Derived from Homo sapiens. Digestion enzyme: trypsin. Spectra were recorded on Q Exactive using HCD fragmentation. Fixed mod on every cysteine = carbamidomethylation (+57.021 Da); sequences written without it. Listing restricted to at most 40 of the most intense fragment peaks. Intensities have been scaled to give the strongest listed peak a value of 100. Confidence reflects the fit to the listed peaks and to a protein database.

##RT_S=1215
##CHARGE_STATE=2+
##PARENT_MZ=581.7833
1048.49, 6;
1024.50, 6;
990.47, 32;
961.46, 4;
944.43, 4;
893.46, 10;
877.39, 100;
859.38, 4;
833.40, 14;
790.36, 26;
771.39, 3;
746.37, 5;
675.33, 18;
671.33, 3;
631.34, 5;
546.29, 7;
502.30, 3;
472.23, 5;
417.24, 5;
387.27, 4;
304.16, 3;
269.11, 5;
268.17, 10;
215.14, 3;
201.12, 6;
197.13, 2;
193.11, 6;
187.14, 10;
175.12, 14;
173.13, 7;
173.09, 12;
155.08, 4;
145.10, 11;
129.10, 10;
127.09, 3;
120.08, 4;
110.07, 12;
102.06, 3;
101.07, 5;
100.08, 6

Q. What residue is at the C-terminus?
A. R = arginine.

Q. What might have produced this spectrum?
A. ATISDEEIER, high, 99%

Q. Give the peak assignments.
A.
y7 877.39
y8 990.47
y6 790.36
y5 675.33
y1 175.12
b2 173.09
a2 145.10
TI-CO internal 187.14
b3-H2O 268.17
IS-CO internal 173.13
y4 546.29
IS internal 201.12
y3 417.24
y7-H2O 859.38
b2-H2O 155.08
TI internal 215.14
immonium E 102.06
y2 304.16
TI-H2O internal 197.13

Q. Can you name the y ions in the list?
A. y1, y2, y3, y4, y5, y6, y7 and y8.

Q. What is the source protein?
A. Charged multivesicular body protein 2b (CHMP2B, Q9UQN3), residues 196 to 205.

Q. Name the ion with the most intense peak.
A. The ion at m/z 877.39 is y7, corresponding to the last 7 residues (SDEEIER), charge 1+.

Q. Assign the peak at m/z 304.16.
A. m/z 304.16 represents y2, namely the last 2 residues (ER), charge 1+.